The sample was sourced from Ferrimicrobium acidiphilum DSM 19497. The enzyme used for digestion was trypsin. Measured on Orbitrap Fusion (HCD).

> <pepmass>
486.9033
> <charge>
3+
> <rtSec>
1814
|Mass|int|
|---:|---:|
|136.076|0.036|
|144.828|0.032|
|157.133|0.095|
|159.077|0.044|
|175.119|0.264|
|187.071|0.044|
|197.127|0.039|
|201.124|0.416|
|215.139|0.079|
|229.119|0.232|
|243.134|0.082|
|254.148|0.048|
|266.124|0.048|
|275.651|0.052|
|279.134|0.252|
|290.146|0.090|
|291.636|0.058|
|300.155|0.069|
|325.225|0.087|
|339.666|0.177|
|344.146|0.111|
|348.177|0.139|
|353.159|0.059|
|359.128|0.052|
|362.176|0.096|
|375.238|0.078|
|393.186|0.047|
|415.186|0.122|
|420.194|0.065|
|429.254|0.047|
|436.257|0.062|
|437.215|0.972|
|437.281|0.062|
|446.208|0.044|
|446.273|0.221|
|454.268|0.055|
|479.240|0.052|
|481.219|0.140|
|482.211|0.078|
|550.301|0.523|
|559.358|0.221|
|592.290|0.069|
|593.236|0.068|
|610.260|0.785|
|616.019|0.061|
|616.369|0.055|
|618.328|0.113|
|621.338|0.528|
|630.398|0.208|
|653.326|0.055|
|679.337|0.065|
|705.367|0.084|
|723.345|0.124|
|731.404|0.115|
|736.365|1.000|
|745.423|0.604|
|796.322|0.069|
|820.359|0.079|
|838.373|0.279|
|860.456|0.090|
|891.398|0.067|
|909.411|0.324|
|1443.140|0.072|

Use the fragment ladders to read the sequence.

The precursor is at m/z 486.9033, its charge is 3+, and its neutral mass is 1457.688 Da.

Series: y; read from: C-terminus; start: water plus a proton (19.018):
y1 175.119: +156.101 = R
y2 290.146: +115.027 = D
y3 437.215: +147.069 = F
y4 550.301: +113.086 = L/I
y5 621.338: +71.037 = A
y6 736.365: +115.027 = D
MH+ minus the last y ion: 722.33 = an open gap

We read the b series from the N-terminus, starting from a proton (1.007):
b? 266.124: +265.117 = perhaps H + Q (order unknown)
b? 353.159: +87.035 = S
b? 481.219: +128.060 = Q
b? 610.260: +129.041 = E
b? 723.345: +113.085 = L/I
b? 838.373: +115.028 = D
b? 909.411: +71.038 = A

Together the steps give [265.117 Da]SQELDALFDR, with each open stretch written as its mass. Leu and Ile weigh the same, so both are written L.

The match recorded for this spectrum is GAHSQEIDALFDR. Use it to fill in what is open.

- GAH: calculated 265.117, observed 265.117
The whole peptide comes to 1457.690 Da, against 1457.688 measured.

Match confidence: high, 99%
Fragment assignments: int DA-CO 159.077, y1 175.119, int DA 187.071, int ID-CO 201.124, int EI-CO 215.139, int ID 229.119, int EI 243.134, b3 266.124, y4++ 275.651, y2 290.146, int IDA 300.155, b4 353.159, b7++ 362.176, y3-NH3 420.194, y3 437.215, b9-H2O++ 446.208, b5 481.219, y4 550.301, b6-NH3 593.236, b6 610.260, y5 621.338, b7 723.345, y6 736.365, b8-H2O 820.359, b8 838.373, b9-H2O 891.398, b9 909.411
Likely co-fragmented peptide: TELALALSR/2 at m/z 487.29, with y3 375.238, y4 446.273, y5 559.358, y6 630.398